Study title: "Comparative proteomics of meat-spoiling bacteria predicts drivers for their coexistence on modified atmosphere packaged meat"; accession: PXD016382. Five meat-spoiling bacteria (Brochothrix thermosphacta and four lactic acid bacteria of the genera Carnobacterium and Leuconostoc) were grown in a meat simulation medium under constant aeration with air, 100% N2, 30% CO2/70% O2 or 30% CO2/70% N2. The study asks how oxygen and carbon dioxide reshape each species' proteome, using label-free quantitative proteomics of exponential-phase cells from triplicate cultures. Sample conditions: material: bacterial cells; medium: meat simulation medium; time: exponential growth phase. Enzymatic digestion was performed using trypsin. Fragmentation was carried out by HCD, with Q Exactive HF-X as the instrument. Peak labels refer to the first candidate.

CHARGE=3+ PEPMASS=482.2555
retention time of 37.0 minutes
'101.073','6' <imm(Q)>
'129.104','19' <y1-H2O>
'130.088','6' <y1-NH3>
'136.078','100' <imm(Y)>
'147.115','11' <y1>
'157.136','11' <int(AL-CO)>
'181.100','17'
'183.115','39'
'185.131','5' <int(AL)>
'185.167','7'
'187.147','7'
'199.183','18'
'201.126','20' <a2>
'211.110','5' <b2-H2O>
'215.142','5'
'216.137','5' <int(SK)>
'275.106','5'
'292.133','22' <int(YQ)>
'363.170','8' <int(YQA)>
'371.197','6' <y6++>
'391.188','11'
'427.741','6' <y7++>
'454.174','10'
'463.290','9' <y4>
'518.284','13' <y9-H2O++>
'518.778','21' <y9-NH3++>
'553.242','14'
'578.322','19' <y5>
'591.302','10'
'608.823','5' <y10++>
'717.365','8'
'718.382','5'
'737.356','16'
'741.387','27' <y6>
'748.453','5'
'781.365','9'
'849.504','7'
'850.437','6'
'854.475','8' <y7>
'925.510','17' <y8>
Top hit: EVYQALYDTSKK
Probability correct: 0.99
Theoretical neutral mass: 1443.7246 Da; Mass error: +13.9 ppm; Backbone bonds with an ion: 7 of 11; Precursor neutral mass: 1443.745 Da; Order not shown by the fragments: E1-V2, Y3-Q4, T9-K11